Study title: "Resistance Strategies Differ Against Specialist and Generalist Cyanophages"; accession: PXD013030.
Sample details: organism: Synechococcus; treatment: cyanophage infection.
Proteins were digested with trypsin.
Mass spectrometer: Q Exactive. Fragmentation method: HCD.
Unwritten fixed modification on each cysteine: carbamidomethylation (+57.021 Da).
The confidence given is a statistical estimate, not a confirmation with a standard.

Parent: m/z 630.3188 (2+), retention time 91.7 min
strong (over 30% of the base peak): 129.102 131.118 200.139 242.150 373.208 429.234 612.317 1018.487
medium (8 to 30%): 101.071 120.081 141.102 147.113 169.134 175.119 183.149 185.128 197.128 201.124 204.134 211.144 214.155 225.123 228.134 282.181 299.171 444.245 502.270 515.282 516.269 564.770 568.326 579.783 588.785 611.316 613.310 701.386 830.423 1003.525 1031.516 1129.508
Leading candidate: LQGMESVAAPEK, 99%
Mods: none; Formula: C53H90N14O19S; Monoisotopic mass: 1258.6227 Da; Precursor mass error: +0.2 ppm; Intensity explained: 51%; Measured neutral mass: 1258.623 Da
Assigned peaks:
* 101.07 = imm Q
* 129.10 = y1-H2O
* 147.11 = y1
* 214.16 = a2
* 225.12 = b2-NH3
* 242.15 = b2
* 299.17 = b3
* 373.21 = y3
* 444.25 = y4
* 515.28 = y5
* 564.77 = y11-H2O++
* 701.39 = y7
* 830.42 = y8
* 1018.49 = y10
* 1129.51 = y11-NH3